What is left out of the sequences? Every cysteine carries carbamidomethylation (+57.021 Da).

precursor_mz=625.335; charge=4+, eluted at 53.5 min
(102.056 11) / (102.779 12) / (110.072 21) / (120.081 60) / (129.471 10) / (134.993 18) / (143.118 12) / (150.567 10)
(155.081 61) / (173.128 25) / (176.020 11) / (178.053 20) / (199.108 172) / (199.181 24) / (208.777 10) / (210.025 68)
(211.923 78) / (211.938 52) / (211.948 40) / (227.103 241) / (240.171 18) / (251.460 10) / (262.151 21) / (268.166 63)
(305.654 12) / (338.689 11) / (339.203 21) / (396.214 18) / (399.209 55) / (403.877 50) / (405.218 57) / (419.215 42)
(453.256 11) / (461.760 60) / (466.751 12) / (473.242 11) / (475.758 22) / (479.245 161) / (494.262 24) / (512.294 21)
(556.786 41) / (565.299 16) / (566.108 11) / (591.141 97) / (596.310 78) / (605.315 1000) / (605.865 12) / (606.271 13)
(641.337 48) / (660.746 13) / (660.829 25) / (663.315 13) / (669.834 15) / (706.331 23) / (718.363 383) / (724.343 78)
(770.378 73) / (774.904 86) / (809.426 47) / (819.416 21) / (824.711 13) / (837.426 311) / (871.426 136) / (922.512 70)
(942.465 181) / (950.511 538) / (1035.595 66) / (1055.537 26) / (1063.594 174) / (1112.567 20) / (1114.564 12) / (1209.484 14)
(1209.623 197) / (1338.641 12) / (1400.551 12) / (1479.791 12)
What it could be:
1) GFRFESILIPEPGIATEELHSR [secure]
Chemical formula: C113H176N30O34
Calculated monoisotopic mass: 2497.2965 Da
Share of listed intensity explained: 85%
Bond coverage: 15 of 21
Protein's organism: Homo sapiens
Annotation: 262.151 is y2 | 399.209 is y3 | 512.294 is y4 | 641.337 is y5 | 770.378 is y6 | 871.426 is y7 | 942.465 is y8 | 1055.537 is y9 | 1112.567 is y10 | 556.786 is y10^2 | 1209.623 is y11 | 605.315 is y11^2 | 403.877 is y11^3 | 669.834 is y12^2 | 718.363 is y13^2 | 479.245 is y13^3 | 774.904 is y14^2 | 724.343 is b6 | 837.426 is b7 | 419.215 is b7^2 | 950.511 is b8 | 475.758 is b8^2 | 1063.594 is b9 | 596.310 is y11-18^2 | 660.829 is y12-18^2 | 706.331 is b6-18 | 819.416 is b7-18 | 466.751 is b8-18^2 | 809.426 is a7 | 922.512 is a8 | 1035.595 is a9 | 155.081 is internal-PG | 199.108 is internal-PE-28 | 227.103 is internal-PE | 268.166 is internal-PGI | 339.203 is internal-PGIA | 494.262 is internal-PEPGI | 565.299 is internal-PEPGIA | 102.056 is imm. E | 110.072 is imm. H | 120.081 is imm. F

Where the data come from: Species sampled: Homo sapiens. Experimental condition: strain: U2OS; material: cells; method: Q Exactive HF; fraction: F5. Digestion of the proteins employed trypsin. The peptide ions were fragmented by HCD.